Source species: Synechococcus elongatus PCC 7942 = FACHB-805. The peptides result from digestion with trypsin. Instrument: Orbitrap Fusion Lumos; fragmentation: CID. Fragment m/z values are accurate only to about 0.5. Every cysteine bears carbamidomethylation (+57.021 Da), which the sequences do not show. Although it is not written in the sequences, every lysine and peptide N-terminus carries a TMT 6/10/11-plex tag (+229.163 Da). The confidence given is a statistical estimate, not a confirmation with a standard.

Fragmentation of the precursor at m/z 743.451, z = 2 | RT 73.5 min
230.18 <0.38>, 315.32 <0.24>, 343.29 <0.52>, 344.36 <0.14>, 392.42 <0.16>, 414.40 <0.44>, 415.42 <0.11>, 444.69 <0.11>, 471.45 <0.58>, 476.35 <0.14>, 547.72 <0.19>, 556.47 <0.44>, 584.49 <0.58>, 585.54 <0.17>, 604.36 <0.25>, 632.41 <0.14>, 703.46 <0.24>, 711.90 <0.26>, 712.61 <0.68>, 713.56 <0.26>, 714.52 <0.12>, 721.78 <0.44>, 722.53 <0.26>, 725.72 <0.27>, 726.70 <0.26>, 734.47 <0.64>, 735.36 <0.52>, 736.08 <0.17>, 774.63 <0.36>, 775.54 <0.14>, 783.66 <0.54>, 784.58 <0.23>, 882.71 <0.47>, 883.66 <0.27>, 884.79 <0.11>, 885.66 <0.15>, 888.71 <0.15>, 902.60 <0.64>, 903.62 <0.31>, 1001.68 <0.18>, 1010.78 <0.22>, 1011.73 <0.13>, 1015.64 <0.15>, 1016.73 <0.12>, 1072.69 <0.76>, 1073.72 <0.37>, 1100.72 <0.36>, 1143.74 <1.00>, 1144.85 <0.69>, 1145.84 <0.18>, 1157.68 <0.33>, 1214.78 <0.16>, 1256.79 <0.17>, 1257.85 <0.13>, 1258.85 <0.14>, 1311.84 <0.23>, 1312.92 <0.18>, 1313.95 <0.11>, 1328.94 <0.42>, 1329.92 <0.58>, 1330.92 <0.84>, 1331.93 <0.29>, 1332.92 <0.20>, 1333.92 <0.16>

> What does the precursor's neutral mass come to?
Applying (m/z − 1.00728) × 2 yields 1484.887 Da.

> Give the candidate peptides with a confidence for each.
#1 LAGIQAVQTLSR - 0.99

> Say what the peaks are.
315.32  a1
343.29  b1
414.40  b2
415.42  b2 13C
471.45  b3
476.35  y4
556.47  a4
584.49  b4
585.54  b4 13C
604.36  y5
703.46  y6
712.61  b5
713.56  b5 13C
734.47  p-H2O^2
774.63  y7
775.54  y7 13C
783.66  b6
784.58  b6 13C
882.71  b7
883.66  b7 13C
902.60  y8
903.62  y8 13C
1010.78  b8
1011.73  b8 13C
1015.64  y9
1016.73  y9 13C
1072.69  y10
1073.72  y10 13C
1143.74  y11
1144.85  y11 13C
1311.84  b11
1312.92  b11 13C

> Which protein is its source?
DEAD/DEAH box helicase-like (Synpcc7942_1065, Q31PC4), residues 698 to 709.